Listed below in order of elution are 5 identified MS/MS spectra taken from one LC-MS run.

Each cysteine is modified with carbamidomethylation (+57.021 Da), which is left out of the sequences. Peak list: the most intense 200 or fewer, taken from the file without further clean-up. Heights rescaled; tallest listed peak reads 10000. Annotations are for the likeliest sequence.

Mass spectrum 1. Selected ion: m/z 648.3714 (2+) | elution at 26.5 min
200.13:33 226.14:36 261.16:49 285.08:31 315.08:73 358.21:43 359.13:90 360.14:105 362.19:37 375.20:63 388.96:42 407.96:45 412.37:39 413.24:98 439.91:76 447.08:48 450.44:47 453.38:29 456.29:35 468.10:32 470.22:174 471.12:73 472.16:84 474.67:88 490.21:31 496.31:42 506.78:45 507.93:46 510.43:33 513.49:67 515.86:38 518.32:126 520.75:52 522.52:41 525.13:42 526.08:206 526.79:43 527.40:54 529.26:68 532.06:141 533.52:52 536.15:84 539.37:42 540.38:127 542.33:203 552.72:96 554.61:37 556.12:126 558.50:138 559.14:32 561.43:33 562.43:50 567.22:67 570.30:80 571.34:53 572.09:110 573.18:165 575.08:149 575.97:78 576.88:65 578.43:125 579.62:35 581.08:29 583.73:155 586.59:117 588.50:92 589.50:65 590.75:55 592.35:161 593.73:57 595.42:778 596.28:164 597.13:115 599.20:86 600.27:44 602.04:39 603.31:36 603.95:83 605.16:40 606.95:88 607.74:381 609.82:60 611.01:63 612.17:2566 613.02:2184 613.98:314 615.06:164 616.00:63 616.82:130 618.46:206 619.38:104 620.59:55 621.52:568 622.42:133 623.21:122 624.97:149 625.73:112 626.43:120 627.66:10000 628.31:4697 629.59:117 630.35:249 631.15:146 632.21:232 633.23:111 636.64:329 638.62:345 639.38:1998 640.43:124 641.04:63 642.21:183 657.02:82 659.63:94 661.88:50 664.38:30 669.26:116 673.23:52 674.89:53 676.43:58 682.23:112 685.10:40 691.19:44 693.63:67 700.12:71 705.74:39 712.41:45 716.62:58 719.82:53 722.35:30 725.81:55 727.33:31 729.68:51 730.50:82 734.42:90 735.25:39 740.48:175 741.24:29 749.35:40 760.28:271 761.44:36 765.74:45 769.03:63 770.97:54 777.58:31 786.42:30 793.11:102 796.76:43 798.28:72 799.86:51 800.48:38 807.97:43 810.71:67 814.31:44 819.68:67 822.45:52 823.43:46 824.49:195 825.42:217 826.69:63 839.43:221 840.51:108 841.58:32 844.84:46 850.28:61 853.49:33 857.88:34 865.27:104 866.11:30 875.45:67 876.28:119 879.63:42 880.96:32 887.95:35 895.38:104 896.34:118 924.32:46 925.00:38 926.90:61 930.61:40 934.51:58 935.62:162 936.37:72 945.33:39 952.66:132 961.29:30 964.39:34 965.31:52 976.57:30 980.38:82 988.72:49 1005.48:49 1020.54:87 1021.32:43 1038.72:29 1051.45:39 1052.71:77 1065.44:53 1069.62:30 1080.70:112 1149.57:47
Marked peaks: y5-H2O (621.52); y7 (839.43); y4 (526.08); y5-H2O+i (622.42); y7+i (840.51)
Match: TNQIVTILHEK
Estimated probability: 0.90
Elemental formula: C57H98N16O18; Stretches of unproven order: T1-I4, V5-I7, L8-K11

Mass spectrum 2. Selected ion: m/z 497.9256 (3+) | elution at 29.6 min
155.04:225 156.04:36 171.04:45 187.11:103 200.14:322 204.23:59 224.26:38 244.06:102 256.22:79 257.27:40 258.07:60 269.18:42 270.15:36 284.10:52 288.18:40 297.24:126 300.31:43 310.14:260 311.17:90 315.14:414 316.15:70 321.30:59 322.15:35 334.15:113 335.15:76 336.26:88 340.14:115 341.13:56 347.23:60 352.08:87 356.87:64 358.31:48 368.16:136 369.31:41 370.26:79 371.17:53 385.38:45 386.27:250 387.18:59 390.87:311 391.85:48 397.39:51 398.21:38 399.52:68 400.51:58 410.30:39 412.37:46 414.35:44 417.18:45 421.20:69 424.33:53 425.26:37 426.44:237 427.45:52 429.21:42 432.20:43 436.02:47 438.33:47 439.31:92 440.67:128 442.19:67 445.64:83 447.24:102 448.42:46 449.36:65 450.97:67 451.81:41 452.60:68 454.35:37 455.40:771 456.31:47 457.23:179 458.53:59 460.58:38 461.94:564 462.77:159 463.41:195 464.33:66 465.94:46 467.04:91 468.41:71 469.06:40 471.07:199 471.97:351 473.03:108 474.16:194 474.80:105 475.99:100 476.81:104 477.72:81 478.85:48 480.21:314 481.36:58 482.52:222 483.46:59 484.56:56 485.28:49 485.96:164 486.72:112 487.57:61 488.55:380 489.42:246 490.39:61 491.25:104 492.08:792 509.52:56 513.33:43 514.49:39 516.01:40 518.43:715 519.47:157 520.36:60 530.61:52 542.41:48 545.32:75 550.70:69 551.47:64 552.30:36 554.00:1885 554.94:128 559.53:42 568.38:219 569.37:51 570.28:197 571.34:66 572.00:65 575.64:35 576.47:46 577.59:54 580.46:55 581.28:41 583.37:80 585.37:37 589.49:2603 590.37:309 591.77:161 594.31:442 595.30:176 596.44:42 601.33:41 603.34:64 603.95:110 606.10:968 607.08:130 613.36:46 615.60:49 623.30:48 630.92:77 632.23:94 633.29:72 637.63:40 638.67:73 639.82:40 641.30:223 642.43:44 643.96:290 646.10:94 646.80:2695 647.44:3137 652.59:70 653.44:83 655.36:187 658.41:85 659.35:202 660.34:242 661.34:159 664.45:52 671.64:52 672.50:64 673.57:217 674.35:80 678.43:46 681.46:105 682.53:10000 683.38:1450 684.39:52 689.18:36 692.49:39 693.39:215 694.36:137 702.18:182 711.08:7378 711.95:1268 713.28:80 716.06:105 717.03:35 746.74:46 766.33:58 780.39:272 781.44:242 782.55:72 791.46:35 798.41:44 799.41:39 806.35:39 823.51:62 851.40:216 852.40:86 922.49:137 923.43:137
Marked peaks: y13^2 (682.53); y14^2 (711.08); y12^2 (646.80); y11^2 (589.49); y10^2 (554.00); y9^2 (518.43); y8^2 (461.94); y4 (594.31); b4 (315.14); b3 (200.14); y6^2 (390.87); y6 (780.39); y2 (310.14); b5 (386.27); y7^2 (426.44); b8 (641.30); y7 (851.40); y5 (693.39); y4+i (595.30); y7+i (852.40); b5+i (387.18); b8+i (642.43)
Match: AGADAALAASVFHYK
Estimated probability: 0.99
Elemental formula: C68H102N18O20; Stretches of unproven order: F12-H13, Y14-K15

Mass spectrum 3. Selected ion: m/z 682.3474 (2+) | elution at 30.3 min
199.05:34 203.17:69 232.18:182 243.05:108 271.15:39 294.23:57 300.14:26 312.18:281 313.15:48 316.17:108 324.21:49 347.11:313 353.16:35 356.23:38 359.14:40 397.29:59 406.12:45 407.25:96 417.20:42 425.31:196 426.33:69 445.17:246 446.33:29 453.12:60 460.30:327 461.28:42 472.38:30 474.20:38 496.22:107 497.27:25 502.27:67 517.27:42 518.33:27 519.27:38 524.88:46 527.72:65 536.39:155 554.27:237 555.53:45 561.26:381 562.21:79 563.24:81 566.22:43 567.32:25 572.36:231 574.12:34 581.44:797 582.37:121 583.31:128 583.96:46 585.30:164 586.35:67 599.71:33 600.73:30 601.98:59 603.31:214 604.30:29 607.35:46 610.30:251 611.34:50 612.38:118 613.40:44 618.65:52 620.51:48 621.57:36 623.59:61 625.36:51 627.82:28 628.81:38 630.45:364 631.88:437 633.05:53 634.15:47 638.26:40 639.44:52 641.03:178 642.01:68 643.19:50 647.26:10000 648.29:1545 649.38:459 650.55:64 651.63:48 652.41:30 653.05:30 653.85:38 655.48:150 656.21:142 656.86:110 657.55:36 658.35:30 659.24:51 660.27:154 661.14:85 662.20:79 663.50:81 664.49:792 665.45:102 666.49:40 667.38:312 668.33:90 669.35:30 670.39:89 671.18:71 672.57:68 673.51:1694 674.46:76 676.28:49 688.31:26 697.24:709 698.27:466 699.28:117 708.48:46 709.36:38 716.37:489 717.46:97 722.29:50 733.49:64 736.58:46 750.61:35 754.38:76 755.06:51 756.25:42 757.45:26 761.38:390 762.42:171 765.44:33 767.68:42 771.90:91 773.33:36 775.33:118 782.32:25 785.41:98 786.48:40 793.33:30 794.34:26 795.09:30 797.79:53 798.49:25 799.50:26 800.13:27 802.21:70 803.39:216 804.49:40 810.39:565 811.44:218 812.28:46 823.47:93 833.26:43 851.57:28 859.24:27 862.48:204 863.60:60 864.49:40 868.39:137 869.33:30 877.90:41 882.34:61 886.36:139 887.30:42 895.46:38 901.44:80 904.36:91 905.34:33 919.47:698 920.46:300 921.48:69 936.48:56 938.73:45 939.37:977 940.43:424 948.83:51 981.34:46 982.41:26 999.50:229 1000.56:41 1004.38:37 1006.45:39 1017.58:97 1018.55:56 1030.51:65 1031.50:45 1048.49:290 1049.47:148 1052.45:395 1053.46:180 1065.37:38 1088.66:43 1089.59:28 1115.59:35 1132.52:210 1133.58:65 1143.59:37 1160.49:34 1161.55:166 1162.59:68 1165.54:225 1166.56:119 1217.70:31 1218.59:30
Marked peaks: y12^2 (647.26); prec-H2O^2 (673.51); y6 (648.29); y11^2 (581.44); y9 (919.47); b7 (716.37); y6+i (649.38); y7 (761.38); y5 (561.26); y3 (347.11); y9+i (920.46); y10 (1048.49); b4 (445.17); b10-H2O (999.50); b8 (803.39); b6 (603.31); b11 (1132.52); y8 (862.48); y7+i (762.42); y10+i (1049.47); b7+i (717.46); y5+i (562.21); b11+i (1133.58); y8+i (863.60); b10-H2O+i (1000.56); b8+i (804.49); b4+i (446.33); b6+i (604.30)
Match: AMLEGTLSTLDGR
Estimated probability: 0.99
Elemental formula: C56H98N16O21S; Stretches of unproven order: T9-L10, G12-R13

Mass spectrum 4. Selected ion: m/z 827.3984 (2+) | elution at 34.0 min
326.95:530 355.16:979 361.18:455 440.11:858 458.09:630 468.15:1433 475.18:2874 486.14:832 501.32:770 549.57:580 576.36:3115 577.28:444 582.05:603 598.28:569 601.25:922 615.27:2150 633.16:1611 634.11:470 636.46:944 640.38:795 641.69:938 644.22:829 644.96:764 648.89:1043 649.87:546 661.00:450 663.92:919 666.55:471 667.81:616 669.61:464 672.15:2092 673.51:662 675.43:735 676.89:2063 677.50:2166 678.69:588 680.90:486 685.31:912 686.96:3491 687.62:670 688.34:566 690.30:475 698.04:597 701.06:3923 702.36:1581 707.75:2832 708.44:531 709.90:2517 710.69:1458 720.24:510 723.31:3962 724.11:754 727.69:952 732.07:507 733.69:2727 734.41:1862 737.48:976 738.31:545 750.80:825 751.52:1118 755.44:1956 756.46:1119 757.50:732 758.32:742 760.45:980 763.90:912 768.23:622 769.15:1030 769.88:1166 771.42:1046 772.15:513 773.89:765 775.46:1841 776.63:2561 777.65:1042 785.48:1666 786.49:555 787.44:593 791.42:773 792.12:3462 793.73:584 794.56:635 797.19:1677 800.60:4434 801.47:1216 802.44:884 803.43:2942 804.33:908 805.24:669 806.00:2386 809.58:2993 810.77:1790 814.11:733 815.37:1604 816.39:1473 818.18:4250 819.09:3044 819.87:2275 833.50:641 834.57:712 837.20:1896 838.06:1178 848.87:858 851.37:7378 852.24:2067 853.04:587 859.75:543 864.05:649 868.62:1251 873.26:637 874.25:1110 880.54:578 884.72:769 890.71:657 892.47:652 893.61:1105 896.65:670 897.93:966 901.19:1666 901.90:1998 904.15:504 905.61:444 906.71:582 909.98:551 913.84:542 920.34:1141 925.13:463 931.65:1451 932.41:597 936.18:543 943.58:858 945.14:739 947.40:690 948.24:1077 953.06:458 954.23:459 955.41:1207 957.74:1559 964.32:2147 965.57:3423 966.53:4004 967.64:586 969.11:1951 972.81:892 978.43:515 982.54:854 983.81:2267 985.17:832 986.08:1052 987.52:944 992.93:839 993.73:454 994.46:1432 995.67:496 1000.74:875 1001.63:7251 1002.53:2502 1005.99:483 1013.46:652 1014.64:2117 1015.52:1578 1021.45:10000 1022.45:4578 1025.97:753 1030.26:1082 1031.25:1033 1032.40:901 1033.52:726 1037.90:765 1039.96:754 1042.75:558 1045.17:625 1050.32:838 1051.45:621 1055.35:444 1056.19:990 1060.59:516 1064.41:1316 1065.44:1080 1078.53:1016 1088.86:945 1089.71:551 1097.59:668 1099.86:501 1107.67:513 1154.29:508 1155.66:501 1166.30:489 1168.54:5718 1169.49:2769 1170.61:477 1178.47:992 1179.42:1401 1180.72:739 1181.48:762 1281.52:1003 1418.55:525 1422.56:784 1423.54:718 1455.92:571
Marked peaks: y9 (1021.45); y7 (851.37); y10 (1168.54); y9+i (1022.45); prec-H2O^2 (818.18); y6 (723.31); y5 (576.36); b8 (803.43); y4 (475.18); y10+i (1169.49); b6-H2O (615.27); y8 (964.32); y7+i (852.24); y12^2 (676.89); b5-H2O (468.15); b10 (1078.53); y11 (1281.52); b4-H2O (355.16); b8+i (804.33); b5 (486.14); b13 (1422.56); y6+i (724.11); b13+i (1423.54); y8-NH3 (947.40); b7 (690.30); y3 (361.18); y5+i (577.28)
Match: EDGALFGIQFTNEGR
Estimated probability: 0.99
Elemental formula: C72H108N20O25; Stretches of unproven order: E1-G3, G14-R15

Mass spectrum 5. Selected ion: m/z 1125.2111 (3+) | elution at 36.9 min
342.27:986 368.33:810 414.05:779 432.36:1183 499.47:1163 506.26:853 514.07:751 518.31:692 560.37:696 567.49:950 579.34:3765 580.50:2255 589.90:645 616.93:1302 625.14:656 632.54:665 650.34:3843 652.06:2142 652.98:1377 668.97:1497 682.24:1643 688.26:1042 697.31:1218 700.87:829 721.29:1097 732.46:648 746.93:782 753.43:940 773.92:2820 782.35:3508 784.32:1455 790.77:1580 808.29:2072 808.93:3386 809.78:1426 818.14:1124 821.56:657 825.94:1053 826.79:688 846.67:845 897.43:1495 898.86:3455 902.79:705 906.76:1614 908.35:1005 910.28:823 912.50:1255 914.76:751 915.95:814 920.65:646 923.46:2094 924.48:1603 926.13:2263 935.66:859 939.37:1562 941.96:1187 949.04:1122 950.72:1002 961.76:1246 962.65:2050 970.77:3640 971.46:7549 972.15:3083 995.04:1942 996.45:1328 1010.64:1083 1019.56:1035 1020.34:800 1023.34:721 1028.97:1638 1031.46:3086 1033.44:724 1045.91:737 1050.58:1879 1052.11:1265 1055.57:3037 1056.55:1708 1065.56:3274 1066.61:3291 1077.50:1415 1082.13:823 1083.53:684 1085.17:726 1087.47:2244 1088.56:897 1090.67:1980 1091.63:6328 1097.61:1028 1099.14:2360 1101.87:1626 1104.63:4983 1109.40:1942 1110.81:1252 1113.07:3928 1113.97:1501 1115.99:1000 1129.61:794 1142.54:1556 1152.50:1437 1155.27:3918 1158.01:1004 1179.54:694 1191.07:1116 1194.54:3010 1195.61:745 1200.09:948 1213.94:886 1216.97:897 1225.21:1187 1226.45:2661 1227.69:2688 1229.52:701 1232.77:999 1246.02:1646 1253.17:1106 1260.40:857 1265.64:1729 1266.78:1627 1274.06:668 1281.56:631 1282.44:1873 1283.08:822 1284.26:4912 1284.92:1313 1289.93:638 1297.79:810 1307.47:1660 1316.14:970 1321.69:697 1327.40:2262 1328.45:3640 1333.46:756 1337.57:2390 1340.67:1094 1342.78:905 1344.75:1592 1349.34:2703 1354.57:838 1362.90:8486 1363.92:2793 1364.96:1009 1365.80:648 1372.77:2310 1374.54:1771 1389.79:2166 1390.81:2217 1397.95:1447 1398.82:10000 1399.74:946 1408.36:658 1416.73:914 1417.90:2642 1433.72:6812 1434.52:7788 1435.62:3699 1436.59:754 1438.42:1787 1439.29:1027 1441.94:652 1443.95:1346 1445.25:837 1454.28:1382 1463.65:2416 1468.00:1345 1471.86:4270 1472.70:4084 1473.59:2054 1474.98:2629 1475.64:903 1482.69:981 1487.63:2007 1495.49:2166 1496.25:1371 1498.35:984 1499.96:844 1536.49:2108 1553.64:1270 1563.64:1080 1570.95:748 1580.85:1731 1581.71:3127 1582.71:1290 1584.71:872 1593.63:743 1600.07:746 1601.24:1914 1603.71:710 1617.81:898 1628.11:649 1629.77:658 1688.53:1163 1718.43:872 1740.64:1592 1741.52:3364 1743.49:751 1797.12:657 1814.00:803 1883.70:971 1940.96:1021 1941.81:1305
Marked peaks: b27^2 or b13 (1362.90); b18^2 (971.46); y14 (1433.72); b29^2 (1471.86); b22^2 (1155.27); y5 (650.34); y4 (579.34); y10 (1065.56); y11 (1194.54); b24^2 (1226.45); b26^2 (1327.40); b30^2 (1536.49); y8 (923.46); b21^2 or b10-NH3 (1090.67); y15 (1580.85); y12 (1265.64); y12+i (1266.78); b13-H2O (1344.75); b17^2 or y17-H2O^2 (897.43); b18+i (1941.81); b6 (697.31); y18^2 (941.96); y3 (432.36); b19^2 (1019.56); b18 (1940.96); y14-NH3 (1416.73); y11+i (1195.61); b11^2 (589.90)
Match: QARPEDLPSIAALEAACFPAAEAADSAAFEQR
Estimated probability: 0.99
Elemental formula: C145H225N41O50S; Stretches of unproven order: Q1-D6, L7-A11, A12-E14, A15-C17, D25-S26, Q31-R32

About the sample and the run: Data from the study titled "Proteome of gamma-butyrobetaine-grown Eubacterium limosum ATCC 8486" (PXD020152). Sampled organism(s): Eubacterium limosum. Experimental condition: strain: ATCC 8486; genome: CP019962.1; material: cells; treatment: gamma-butyrobetaine as growth substrate; dose: 50 mM; medium: defined anaerobic low salt medium. The digest was prepared with trypsin. The mass spectrometer was Orbitrap Fusion. Low-resolution MS/MS; allow 0.5 m/z on fragment masses.